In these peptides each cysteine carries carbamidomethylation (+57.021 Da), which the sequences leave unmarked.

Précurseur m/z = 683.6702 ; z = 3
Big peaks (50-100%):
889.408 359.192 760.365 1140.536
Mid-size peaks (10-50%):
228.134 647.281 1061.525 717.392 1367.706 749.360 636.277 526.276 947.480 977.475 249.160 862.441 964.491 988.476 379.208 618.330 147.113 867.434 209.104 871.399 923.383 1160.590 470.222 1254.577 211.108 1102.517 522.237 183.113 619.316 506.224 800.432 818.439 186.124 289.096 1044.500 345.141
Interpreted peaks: y1 +K at 147.113, y3 +PD at 359.192, y5 +CQ at 647.281, y6 +L at 760.365, y7 +E at 889.408, y8 +V at 988.476, y9 +N at 1102.517, b5 at 618.330, b6 +V at 717.392, b7 +T at 818.439, b8 +E at 947.480, b9 +N at 1061.525, b10 +V at 1160.590, y4-NH3 at 470.222, y7-H2O at 871.399, b7-H2O at 800.432, b9-NH3 at 1044.500, int(VQ) at 228.134, int(CQ) at 289.096, int(TEN) at 345.141
Possible sequences:
1. KVQDFVTENVELCQPDK (0.99)
Molecular formula: C88H141N23O31S | Precursor mass error: +0.2 ppm | Share of listed intensity explained: 57% | Bonds covered: 10 of 16 | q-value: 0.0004 | Source protein: phosphoenolpyruvate carboxykinase (GTP) (NEMVEDRAFT_v1g103590, A7S418) | Protein positions: 19-35 | Protein's organism: Nematostella vectensis | Precursor neutral mass: 2047.989 Da

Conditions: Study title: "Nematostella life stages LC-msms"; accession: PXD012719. This sample is of Nematostella vectensis origin. The enzyme used for digestion was trypsin. The instrument was Q Exactive. The software merged each recognised isotope cluster into one peak at charge 1.